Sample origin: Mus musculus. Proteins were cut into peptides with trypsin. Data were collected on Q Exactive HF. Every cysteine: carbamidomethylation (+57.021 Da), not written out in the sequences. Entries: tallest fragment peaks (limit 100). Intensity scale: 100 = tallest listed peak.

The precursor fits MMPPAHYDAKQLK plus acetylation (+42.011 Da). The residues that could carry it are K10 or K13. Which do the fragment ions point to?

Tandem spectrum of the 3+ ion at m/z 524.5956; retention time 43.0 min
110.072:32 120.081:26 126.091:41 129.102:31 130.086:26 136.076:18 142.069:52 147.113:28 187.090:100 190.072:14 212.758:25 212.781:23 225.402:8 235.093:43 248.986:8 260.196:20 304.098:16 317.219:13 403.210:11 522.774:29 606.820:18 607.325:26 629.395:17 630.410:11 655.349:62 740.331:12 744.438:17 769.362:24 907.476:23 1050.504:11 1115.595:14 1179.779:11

Placement on K10 fits y1 at 147.113 and y2 at 260.196; placement on K13 does not. MMPPAHYDAK[Acetyl]QLK, modified at K10.

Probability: 99%
Fragment ions: y1 = 147.113, y2 = 260.196, y5 = 629.395, y6 = 744.438, y7 = 907.476, y8^2 = 522.774, y9 = 1115.595, y10^2 = 606.820, y11^2 = 655.349, y1-18 = 129.102, y1-17 = 130.086, a2 = 235.093, int. PPAH = 403.210, immonium H = 110.072, immonium K(ac)-17 = 126.091, immonium Y = 136.076, y10^2 M+1 = 607.325